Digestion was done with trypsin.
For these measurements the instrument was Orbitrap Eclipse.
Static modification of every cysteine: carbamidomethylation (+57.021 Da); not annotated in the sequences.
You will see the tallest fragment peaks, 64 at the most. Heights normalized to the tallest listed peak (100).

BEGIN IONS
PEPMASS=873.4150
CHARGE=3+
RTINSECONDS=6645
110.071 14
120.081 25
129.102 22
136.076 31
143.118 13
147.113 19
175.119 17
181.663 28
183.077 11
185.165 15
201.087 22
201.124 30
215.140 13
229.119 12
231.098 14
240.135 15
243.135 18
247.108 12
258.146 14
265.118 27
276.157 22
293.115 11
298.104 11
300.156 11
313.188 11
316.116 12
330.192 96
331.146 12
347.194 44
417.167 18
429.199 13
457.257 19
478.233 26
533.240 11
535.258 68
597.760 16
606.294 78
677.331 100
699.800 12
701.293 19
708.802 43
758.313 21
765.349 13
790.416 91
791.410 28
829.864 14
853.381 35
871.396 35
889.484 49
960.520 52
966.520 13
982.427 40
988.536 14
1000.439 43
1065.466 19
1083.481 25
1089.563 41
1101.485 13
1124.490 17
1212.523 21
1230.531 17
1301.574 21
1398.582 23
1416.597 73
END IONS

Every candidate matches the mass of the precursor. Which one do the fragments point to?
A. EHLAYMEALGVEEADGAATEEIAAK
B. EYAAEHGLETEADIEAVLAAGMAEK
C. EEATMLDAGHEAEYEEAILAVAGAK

EYAAEHGLETEADIEAVLAAGMAEK (B).

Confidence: 99%
Fragment matches:
- imm. H, 110.07
- y1-18, 129.10
- imm. Y, 136.08
- y1, 147.11
- AE-18 internal, 183.08
- AE internal, 201.09
- DI-28 internal, 201.12
- LE-28 internal, 215.14
- DI internal, 229.12
- ET internal, 231.10
- LE internal, 243.14
- y2-18, 258.15
- a2, 265.12
- y2, 276.16
- b2, 293.12
- EAD-18 internal, 298.10
- GLE internal, 300.16
- LAAG internal, 313.19
- EAD internal, 316.12
- AAGM internal, 331.15
- y3, 347.19
- EADI internal, 429.20
- y4, 478.23
- y5, 535.26
- y6, 606.29
- y7, 677.33
- b13-18^2, 699.80
- b6, 701.29
- b13^2, 708.80
- b7, 758.31
- b14^2, 765.35
- y8, 790.42
- b15^2, 829.86
- b8-18, 853.38
- b8, 871.40
- y9, 889.48
- y10, 960.52
- b9-18, 982.43
- b9, 1000.44
- b10-18, 1083.48
- y11, 1089.56
- b10, 1101.49
- b11-18, 1212.52
- b11, 1230.53
- b12, 1301.57
- b13-18, 1398.58
- b13, 1416.60